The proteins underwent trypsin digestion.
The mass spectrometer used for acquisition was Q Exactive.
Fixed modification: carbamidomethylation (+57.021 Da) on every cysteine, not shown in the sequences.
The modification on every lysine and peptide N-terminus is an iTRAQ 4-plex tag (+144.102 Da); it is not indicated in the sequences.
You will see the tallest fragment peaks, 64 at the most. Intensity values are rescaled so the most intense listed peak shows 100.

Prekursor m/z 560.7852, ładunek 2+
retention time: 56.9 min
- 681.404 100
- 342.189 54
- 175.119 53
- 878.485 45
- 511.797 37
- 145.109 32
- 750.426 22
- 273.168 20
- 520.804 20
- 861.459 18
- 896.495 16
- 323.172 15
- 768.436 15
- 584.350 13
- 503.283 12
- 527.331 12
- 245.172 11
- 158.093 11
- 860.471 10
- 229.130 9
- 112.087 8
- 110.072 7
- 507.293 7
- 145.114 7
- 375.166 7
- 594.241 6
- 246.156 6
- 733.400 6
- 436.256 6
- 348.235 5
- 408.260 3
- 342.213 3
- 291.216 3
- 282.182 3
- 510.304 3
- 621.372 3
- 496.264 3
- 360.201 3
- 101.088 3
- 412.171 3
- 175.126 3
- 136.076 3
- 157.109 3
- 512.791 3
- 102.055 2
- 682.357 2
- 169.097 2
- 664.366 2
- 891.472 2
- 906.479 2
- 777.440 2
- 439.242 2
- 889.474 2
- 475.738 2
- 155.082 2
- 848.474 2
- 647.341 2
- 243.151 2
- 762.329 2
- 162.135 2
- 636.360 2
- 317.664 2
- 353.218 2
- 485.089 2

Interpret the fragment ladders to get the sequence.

Precursor: m/z 560.7852; charge: 2+; neutral mass: 1119.556 Da.

y fragments, read from the C-terminus, starting with one water and one proton (19.018):
y1 175.119: +156.101 = R
y2 246.156: +71.037 = A
y? 527.331: +281.175 = residues not identified by this step
y? 584.350: +57.019 = G
y? 681.404: +97.054 = P
Subtracting the last y ion from MH+: 439.16 = residues not identified by this step

b ions, from the N-terminus, starting at a proton (1.007):
b1 273.168: +272.161 = Q with the terminal +144.10
b? 594.241: +321.073 = residues not identified by this step
b? 762.329: +168.088 = a gap (could be A + P, in either order)
MH+ minus water minus the last b ion: 340.22 = residues not identified by this step

Between the cleavages of b 273.168 and y 681.404, by the precursor mass: 167.00 = S(+79.97)
Between the cleavages of b 762.329 and y 246.156, by the precursor mass: 113.09 = L/I

So far the sequence reads QS[Phospho]PG{168.088}LAR, with masses in place of the unread parts. Leu and Ile weigh the same, so both are written L.

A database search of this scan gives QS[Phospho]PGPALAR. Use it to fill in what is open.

168.088: PA, 168.090 by calculation
The whole peptide comes to 1119.556 Da, against 1119.556 measured.

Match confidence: 0.99
Peak annotations: 112.09 immonium R-NH3, 145.11 whole tag, 155.08 internal-PG, 157.11 y1-H2O, 158.09 y1-NH3, 169.10 internal-PA, 175.12 y1, 229.13 y2-NH3, 245.17 a1, 246.16 y2, 273.17 b1, 282.18 internal-PAL, 323.17 internal-PGPA, 342.19 b2-H3PO4, 342.21 y3-NH3, 353.22 internal-PALA, 412.17 a2, 436.26 internal-PGPAL, 439.24 b3-H3PO4, 496.26 b4-H3PO4, 507.29 internal-PGPALA, 510.30 y5-NH3, 511.80 precursor-H3PO4^2, 527.33 y5, 584.35 y6, 594.24 b4, 681.40 y7, 750.43 y8-H3PO4, 762.33 b6, 777.44 b7-H3PO4, 848.47 b8-H3PO4